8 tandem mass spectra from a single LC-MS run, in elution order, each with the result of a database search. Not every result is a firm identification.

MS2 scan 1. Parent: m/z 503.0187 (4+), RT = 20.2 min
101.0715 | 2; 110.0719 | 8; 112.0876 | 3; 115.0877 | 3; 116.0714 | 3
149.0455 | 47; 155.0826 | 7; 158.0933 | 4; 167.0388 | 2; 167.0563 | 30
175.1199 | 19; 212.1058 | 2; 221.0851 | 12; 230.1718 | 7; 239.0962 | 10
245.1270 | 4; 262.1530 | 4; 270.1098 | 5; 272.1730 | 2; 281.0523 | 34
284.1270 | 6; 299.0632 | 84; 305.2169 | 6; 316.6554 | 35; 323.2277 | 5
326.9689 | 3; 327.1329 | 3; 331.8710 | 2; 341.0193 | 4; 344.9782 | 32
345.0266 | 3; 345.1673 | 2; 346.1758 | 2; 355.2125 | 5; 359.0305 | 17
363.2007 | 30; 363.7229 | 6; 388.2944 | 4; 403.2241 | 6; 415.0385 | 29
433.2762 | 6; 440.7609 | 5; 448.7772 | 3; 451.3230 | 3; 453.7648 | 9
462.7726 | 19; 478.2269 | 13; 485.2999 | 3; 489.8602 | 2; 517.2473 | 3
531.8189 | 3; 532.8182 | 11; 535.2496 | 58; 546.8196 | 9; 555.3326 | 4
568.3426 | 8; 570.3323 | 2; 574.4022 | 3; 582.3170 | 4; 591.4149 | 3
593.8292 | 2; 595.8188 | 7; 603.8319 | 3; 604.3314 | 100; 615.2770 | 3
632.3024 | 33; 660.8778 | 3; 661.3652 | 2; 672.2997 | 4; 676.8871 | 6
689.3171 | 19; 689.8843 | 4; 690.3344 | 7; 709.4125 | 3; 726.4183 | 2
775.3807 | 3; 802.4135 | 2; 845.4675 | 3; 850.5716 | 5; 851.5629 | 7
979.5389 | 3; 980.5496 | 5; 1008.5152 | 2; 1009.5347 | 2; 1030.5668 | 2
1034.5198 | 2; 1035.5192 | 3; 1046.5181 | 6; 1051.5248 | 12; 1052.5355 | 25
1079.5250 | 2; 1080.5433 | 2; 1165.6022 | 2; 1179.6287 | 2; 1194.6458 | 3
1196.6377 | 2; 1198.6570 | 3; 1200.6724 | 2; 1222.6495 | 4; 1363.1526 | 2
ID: [+304.2071]-QHRPTPADLGPGDTSR, confident
Formula: C78[13C]7H138N26[15N]2O28; Protein's organism: Mus musculus; Order not fixed by the main ion series: P4-T5, P6-A7
Fragment assignments: 101.0715 = imm(Q) | 110.0719 = imm(H) | 112.0876 = imm(R-NH3) | 155.0826 = int GP | 158.0933 = y1-NH3 | 175.1199 = y1 | 212.1058 = int GPG | 245.1270 = y2-NH3 | 262.1530 = y2 | 270.1098 = int PGD | 284.1270 = int PAD | 305.2169 = whole tag | 316.6554 = y6(2+) | 327.1329 = int GPGD | 345.1673 = y7(2+) | 346.1758 = y3-NH3 | 355.2125 = b3-NH3(2+) | 363.2007 = y3 | 363.7229 = b3(2+) | 403.2241 = b8(3+) | 433.2762 = b1 | 453.7648 = b5-H2O(2+) | 462.7726 = b5(2+) | 478.2269 = y4 | 535.2496 = y5 | 546.8196 = b7(2+) | 570.3323 = b2 | 595.8188 = b8-NH3(2+) | 604.3314 = b8(2+) | 615.2770 = y6-NH3 | 632.3024 = y6 | 660.8778 = b9(2+) | 672.2997 = y7-NH3 | 689.3171 = y7 | 709.4125 = b3-NH3 | 802.4135 = y8

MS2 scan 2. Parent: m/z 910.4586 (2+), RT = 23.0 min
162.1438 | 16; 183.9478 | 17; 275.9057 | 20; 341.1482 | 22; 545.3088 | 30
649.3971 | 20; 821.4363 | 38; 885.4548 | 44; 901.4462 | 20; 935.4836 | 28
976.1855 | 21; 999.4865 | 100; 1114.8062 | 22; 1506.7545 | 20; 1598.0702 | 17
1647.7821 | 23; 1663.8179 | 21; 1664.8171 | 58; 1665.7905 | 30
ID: [+304.2071]-SSGIGDNPGGETATPR, possible
Fragment assignments: 341.1482 = int PGGE | 545.3088 = y5 | 649.3971 = b4 | 821.4363 = b6 | 885.4548 = y9 | 901.4462 = parent-H2O(2+) | 935.4836 = b7 | 999.4865 = y10

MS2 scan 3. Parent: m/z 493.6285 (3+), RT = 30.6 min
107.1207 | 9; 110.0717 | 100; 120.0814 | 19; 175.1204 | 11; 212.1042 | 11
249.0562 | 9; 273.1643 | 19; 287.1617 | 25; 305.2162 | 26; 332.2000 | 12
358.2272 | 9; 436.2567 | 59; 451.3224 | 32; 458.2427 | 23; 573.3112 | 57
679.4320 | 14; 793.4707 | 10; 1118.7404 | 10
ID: [+304.2071]-MHINDLK[+304.2071], confident
Formula: C53[13C]14H113N13[15N]4O17S; Order not fixed by the main ion series: none
Fragment assignments: 110.0717 = imm(H) | 287.1617 = b2(2+) | 305.2162 = whole tag | 436.2567 = b1 | 451.3224 = y1 | 458.2427 = b5(2+) | 573.3112 = b2 | 679.4320 = y3 | 793.4707 = y4

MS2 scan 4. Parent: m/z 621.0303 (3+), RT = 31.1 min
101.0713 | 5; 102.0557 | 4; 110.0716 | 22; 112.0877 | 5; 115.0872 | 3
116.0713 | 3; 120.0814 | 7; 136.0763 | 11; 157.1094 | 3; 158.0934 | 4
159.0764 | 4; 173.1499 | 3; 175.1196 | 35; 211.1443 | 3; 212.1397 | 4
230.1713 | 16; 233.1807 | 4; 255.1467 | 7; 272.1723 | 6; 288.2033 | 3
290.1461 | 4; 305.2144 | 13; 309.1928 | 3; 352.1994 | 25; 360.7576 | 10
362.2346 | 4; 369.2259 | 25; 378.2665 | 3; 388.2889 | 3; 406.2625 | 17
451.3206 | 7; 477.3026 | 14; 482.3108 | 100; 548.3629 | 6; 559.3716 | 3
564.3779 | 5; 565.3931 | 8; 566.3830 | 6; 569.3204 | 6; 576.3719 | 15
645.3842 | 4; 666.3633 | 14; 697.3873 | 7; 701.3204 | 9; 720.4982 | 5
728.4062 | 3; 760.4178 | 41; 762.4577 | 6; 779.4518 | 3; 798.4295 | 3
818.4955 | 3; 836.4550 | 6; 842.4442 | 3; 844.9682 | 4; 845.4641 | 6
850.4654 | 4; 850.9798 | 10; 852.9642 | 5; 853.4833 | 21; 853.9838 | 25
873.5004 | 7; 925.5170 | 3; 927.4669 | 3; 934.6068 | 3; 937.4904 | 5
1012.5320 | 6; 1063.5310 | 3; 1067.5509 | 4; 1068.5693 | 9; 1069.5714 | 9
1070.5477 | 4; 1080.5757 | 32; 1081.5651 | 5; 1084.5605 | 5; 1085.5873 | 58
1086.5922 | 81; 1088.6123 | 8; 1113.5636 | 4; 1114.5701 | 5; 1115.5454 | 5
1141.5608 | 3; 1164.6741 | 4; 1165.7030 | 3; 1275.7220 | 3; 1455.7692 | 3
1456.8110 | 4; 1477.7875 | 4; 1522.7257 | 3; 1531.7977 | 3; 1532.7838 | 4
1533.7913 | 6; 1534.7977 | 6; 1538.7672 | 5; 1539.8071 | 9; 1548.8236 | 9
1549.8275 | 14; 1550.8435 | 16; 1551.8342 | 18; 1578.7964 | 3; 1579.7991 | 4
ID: [+304.2071]-TYQTEVDK[+304.2071]LR, probable
Formula: C70[13C]14H139N17[15N]4O25; Order not fixed by the main ion series: V6-D7
Fragment assignments: 101.0713 = imm(Q) | 102.0557 = imm(E) | 112.0877 = imm(R-NH3) | 136.0763 = imm(Y) | 157.1094 = y1-H2O | 158.0934 = y1-NH3 | 175.1196 = y1 | 288.2033 = y2 | 305.2144 = whole tag | 360.7576 = y3(2+) | 378.2665 = a1 | 406.2625 = b1 | 569.3204 = b2 | 697.3873 = b3 | 720.4982 = y3 | 728.4062 = y9(2+) | 798.4295 = b4 | 818.4955 = y4-NH3 | 927.4669 = b5 | 934.6068 = y5 | 1141.5608 = b7 | 1164.6741 = y7 | 1275.7220 = y8-NH3

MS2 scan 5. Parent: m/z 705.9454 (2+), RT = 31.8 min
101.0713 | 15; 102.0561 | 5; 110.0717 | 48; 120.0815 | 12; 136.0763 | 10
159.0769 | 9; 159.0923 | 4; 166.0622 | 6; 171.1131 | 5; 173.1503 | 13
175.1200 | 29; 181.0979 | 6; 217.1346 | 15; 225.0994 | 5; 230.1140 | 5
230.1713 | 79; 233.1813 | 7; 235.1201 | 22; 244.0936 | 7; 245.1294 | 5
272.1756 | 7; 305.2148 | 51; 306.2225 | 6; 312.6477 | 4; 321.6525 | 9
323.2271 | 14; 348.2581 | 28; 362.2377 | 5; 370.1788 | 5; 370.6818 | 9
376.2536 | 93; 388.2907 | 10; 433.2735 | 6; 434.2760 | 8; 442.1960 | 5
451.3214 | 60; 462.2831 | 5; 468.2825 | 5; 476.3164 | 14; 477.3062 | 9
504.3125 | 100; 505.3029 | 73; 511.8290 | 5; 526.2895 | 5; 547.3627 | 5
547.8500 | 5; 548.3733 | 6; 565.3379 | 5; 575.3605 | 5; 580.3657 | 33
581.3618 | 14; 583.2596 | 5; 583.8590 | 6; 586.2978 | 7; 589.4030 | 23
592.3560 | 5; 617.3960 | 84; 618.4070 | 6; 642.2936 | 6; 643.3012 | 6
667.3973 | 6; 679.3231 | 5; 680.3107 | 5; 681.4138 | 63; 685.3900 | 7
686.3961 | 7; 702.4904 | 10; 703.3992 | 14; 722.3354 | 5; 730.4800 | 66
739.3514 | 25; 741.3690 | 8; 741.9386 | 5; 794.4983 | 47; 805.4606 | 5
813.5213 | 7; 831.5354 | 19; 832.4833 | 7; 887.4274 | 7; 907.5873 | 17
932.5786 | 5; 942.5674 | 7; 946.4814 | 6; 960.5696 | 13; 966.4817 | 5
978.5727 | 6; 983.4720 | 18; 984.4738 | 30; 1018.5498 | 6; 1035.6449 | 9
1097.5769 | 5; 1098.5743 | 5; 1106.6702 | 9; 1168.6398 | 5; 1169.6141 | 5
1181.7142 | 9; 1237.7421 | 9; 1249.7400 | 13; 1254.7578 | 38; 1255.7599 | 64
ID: [+304.2071]-AQIITEK[+304.2071], confident
Formula: C51[13C]14H113N11[15N]4O18; Protein's organism: Mus musculus; Order not fixed by the main ion series: none
Fragment assignments: 101.0713 = imm(Q) | 102.0561 = imm(E) | 305.2148 = whole tag | 348.2581 = a1 | 376.2536 = b1 | 451.3214 = y1 | 476.3164 = a2 | 504.3125 = b2 | 580.3657 = y2 | 589.4030 = a3 | 617.3960 = b3 | 681.4138 = y3 | 702.4904 = a4 | 730.4800 = b4 | 794.4983 = y4 | 813.5213 = b5-H2O | 831.5354 = b5 | 907.5873 = y5 | 932.5786 = a6 | 942.5674 = b6-H2O | 960.5696 = b6 | 1035.6449 = y6

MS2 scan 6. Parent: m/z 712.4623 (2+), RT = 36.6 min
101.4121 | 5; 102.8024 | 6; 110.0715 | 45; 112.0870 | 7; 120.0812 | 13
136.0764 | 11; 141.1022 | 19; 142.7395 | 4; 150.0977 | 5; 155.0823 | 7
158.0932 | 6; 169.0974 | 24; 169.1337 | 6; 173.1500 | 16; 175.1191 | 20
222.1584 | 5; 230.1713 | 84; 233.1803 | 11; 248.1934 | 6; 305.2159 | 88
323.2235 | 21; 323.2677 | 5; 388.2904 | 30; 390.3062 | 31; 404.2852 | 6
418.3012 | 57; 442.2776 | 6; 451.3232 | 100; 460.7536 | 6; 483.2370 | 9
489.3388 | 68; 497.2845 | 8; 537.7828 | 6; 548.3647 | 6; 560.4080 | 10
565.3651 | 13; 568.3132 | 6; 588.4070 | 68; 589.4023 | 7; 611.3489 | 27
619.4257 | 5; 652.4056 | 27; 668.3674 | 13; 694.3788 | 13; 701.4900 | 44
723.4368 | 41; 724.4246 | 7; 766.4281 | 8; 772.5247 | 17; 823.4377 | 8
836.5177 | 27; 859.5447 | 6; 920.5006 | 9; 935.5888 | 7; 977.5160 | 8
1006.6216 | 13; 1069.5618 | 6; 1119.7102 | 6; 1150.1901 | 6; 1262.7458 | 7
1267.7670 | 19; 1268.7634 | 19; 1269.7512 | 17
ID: [+304.2071]-LAVIASNK[+304.2071], confident
Formula: C52[13C]14H116N12[15N]4O17; Protein's organism: Mus musculus; Order not fixed by the main ion series: none
Fragment assignments: 305.2159 = whole tag | 390.3062 = a1 | 418.3012 = b1 | 451.3232 = y1 | 489.3388 = b2 | 560.4080 = a3 | 565.3651 = y2 | 588.4070 = b3 | 652.4056 = y3 | 701.4900 = b4 | 723.4368 = y4 | 772.5247 = b5 | 836.5177 = y5 | 935.5888 = y6 | 1006.6216 = y7

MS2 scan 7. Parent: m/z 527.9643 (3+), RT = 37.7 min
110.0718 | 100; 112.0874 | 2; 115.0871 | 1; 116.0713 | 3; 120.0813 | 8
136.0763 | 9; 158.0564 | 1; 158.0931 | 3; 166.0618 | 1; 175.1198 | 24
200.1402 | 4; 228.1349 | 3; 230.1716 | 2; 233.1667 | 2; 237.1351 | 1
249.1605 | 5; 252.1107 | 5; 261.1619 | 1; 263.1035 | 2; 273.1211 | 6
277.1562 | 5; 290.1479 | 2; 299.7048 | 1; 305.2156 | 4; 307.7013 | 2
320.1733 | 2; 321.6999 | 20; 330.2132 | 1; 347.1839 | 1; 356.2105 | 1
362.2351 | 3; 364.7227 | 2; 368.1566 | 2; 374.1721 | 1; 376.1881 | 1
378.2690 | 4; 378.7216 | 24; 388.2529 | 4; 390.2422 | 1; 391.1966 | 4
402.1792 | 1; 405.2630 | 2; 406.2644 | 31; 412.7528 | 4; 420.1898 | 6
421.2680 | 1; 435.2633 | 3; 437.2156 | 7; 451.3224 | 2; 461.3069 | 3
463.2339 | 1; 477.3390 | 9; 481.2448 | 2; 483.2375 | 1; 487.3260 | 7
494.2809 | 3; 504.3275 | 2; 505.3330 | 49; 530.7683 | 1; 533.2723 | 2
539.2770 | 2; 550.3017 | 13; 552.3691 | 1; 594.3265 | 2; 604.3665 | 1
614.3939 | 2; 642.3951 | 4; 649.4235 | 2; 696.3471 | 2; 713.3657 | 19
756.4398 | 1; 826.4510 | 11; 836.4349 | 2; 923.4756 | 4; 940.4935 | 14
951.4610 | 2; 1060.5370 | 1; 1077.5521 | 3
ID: [+304.2071]-TVHNLYLFDR, confident
Formula: C67[13C]7H113N17[15N]2O19; Protein's organism: Mus musculus; Order not fixed by the main ion series: none
Fragment assignments: 110.0718 = imm(H) | 112.0874 = imm(R-NH3) | 120.0813 = imm(F) | 136.0763 = imm(Y) | 158.0931 = y1-NH3 | 175.1198 = y1 | 200.1402 = int NL-CO | 228.1349 = int NL | 233.1667 = int LF-CO | 237.1351 = int VH | 249.1605 = int LY-CO | 252.1107 = int HN | 261.1619 = int LF | 263.1035 = int FD | 273.1211 = y2-NH3 | 277.1562 = int LY | 290.1479 = y2 | 305.2156 = whole tag | 321.6999 = b3(2+) | 376.1881 = int LFD | 378.2690 = a1 | 378.7216 = b4(2+) | 390.2422 = int LYL | 391.1966 = int NLY | 406.2644 = b1 | 420.1898 = y3-NH3 | 435.2633 = b5(2+) | 437.2156 = y3 | 477.3390 = a2 | 487.3260 = b2-H2O | 505.3330 = b2 | 530.7683 = y8-NH3(2+) | 533.2723 = y4-NH3 | 539.2770 = y8(2+) | 550.3017 = y4 | 614.3939 = a3 | 642.3951 = b3 | 713.3657 = y5 | 756.4398 = b4 | 826.4510 = y6 | 923.4756 = y7-NH3 | 940.4935 = y7 | 1077.5521 = y8

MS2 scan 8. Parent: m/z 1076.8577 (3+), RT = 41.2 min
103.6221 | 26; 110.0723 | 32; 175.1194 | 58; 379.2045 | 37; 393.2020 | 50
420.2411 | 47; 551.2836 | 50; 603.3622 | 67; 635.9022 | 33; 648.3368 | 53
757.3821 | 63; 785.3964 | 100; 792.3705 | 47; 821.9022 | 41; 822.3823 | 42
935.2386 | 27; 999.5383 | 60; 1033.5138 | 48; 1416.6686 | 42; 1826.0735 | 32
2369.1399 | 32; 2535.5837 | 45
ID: [+304.2071]-DMPHPLAGSSSEEAVGGDSTPSPDLLMAR, probable
Formula: C129[13C]7H219N35[15N]2O49S2; Protein's organism: Mus musculus; Order not fixed by the main ion series: P5-E12, A14-V15, G16-T20, P21-D24, L25-A28
Fragment assignments: 110.0723 = imm(H) | 175.1194 = y1 | 393.2020 = b4(2+) | 420.2411 = b1 | 551.2836 = b2 | 603.3622 = y5 | 648.3368 = b3 | 757.3821 = b12(2+) | 785.3964 = b4 | 821.9022 = b13(2+) | 999.5383 = y9 | 1416.6686 = y14

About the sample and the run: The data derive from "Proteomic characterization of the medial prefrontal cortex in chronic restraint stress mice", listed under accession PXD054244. Species: Mus musculus. Recorded for this sample: material: medial prefrontal cortex. The digesting enzyme was trypsin. The measurements were made on Orbitrap Fusion Lumos.